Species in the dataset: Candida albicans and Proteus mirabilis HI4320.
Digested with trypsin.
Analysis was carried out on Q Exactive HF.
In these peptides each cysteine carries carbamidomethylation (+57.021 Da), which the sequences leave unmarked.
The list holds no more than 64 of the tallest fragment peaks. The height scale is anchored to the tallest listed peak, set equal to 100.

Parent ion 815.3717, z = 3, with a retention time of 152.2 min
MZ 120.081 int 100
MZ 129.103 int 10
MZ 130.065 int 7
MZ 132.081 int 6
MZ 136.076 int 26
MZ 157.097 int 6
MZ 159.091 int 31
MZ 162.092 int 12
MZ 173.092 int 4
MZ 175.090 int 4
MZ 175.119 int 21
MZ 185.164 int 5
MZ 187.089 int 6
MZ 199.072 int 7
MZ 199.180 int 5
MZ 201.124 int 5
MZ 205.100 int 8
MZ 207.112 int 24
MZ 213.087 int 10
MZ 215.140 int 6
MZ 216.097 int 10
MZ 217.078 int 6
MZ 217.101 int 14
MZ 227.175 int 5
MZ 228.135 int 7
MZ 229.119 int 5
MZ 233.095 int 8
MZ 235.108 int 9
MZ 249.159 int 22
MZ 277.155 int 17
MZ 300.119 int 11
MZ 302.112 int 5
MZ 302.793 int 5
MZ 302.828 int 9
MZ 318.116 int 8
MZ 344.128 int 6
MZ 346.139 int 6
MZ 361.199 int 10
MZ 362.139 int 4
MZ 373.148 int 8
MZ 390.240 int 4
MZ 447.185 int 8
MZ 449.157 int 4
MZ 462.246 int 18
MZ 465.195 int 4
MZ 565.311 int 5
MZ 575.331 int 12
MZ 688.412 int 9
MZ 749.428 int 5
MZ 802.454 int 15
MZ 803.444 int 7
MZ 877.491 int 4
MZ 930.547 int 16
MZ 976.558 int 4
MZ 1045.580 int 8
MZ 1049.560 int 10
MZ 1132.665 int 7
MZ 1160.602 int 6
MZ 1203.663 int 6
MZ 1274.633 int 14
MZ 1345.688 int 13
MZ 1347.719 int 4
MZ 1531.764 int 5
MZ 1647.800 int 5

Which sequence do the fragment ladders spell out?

The 3+ precursor at m/z 815.3717 corresponds to a neutral mass of 2443.093 Da.

y series read C-terminus first; origin at water plus a proton (19.018):
y1 175.119: +156.101 = R
y2 361.199: +186.080 = W
y3 462.246: +101.047 = T
y4 575.331: +113.085 = L/I
y5 688.412: +113.081 = L/I
y6 802.454: +114.042 = N
y7 930.547: +128.093 = K
y8 1045.580: +115.033 = D
y9 1160.602: +115.022 = D
y10 1274.633: +114.031 = N
y11 1345.688: +71.055 = A
y12 1531.764: +186.076 = W
Step from the last y ion to MH+: 912.34 = an open gap

b ladder from the N-terminus, baseline proton = 1.007:
b2 235.108: +234.101 = a gap that may be A + Y, or F + S, or H + P (this step gives no order)
b4 465.195: +230.087 = a gap that may be E + T (this step gives no order)

Between the cleavages of b 465.195 and y 1531.764, by the precursor mass: 448.15 = an open gap

Partial sequence: [234.101][230.087][448.15]WANDDKNLLTWR. I and L are not distinguished.

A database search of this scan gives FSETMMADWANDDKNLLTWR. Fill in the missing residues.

The gap of 234.101 is FS, calculated 234.100.
The gap of 230.087 is ET, calculated 230.090.
The gap of 448.15 is MMAD, calculated 448.145.
The whole peptide comes to 2443.094 Da, against 2443.093 measured.

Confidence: near certain, 99%
Assigned peaks: 120.081: imm F | 159.091: imm W | 175.119: y1 | 199.180: internal-LL-CO | 205.100: internal-TM-CO | 207.112: a2 | 215.140: internal-LT | 217.101: b2-H2O | 227.175: internal-LL | 228.135: internal-NL | 233.095: internal-TM | 235.108: b2 | 302.112: internal-DW | 344.128: internal-ETM-H2O | 346.139: b3-H2O | 361.199: y2 | 362.139: internal-ETM | 373.148: internal-ADW | 447.185: b4-H2O | 462.246: y3 | 465.195: b4 | 575.331: y4 | 688.412: y5 | 802.454: y6 | 930.547: y7 | 1045.580: y8 | 1160.602: y9 | 1274.633: y10 | 1345.688: y11 | 1531.764: y12